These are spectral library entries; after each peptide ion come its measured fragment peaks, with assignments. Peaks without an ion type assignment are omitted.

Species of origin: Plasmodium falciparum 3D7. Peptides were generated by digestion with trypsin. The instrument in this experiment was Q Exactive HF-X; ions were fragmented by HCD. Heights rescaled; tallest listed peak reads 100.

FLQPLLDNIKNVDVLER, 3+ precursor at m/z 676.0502
175.120 | 25 y1; 183.150 | 44 int PL-CO; 211.145 | 42 int PL; 233.166 | 100 a2; 261.161 | 44 b2; 389.221 | 18 b3; 439.256 | 19 int PLLD; 516.322 | 33 y4;
553.301 | 9 int PLLDN; 600.336 | 14 y10++; 631.338 | 29 y5; 714.394 | 20 y12++; 730.413 | 13 y6; 770.944 | 11 y13++; 819.469 | 68 y14++; 844.463 | 37 y7;
874.981 | 30 y15-NH3++; 972.543 | 57 y8; 1182.639 | 10 y10-NH3; 1199.665 | 11 y10; 1314.709 | 11 y11
Confidence: confident, 99%

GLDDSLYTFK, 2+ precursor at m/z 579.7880
84.081 | 11 Imm-K-NH3; 86.097 | 85 Imm-L/I; 129.103 | 33 y1-H2O; 136.076 | 23 Imm-Y; 143.118 | 100 a2; 171.113 | 25 b2; 294.182 | 8 y2; 395.231 | 12 y3;
558.296 | 7 y4; 671.384 | 3 y5; 758.410 | 8 y6; 873.438 | 5 y7; 988.463 | 20 y8
Confidence: confident, 99%